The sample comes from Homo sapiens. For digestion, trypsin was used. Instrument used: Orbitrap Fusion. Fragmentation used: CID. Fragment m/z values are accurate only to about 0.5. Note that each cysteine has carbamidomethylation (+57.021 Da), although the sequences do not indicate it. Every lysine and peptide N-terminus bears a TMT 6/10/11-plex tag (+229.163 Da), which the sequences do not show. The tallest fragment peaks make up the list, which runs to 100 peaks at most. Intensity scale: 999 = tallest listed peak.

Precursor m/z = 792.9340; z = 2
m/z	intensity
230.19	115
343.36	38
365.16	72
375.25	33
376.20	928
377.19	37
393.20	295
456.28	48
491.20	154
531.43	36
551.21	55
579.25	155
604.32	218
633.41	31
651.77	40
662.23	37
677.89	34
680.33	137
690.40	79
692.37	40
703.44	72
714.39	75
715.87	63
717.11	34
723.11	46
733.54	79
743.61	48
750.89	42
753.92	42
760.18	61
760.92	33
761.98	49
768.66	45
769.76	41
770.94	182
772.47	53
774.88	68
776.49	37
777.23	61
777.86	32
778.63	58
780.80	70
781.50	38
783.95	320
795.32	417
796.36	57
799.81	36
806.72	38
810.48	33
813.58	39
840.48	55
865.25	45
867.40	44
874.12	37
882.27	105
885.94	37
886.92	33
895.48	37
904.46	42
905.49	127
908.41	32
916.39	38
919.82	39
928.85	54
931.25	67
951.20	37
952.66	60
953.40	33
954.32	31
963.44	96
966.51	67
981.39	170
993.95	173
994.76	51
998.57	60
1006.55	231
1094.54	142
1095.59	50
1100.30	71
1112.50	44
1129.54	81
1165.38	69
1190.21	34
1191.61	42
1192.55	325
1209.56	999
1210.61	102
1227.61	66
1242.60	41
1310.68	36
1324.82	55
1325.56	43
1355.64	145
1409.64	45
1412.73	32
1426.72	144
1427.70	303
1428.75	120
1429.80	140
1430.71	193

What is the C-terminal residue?
K (lysine).

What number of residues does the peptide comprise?
9 amino acid residues.

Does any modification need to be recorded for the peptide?
No, none.

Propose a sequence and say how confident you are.
#1 YWTDSVLDK [0.99]

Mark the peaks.
b8: 1209.56
y1: 376.20
b4: 795.32
y8: 1192.55
precursor-H2O^2: 783.95
b1: 393.20
y7: 1006.55
y3: 604.32
b6: 981.39
b2: 579.25
y2: 491.20
b7: 1094.54
b3: 680.33
y6: 905.49
b5: 882.27
b8 isotope: 1210.61
b6-H2O: 963.44
a1: 365.16
y4: 703.44
b4-H2O: 777.23
b4 isotope: 796.36
a2: 551.21
y5-H2O: 772.47
b7 isotope: 1095.59
b8-H2O: 1191.61
b3-H2O: 662.23
y1 isotope: 377.19
a6: 953.40

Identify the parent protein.
Nidogen-2 (NID2, Q14112), residues 1201 to 1209.

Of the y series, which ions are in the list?
y1, y2, y3, y4, y6, y7 and y8.

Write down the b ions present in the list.
b1, b2, b3, b4, b5, b6, b7 and b8.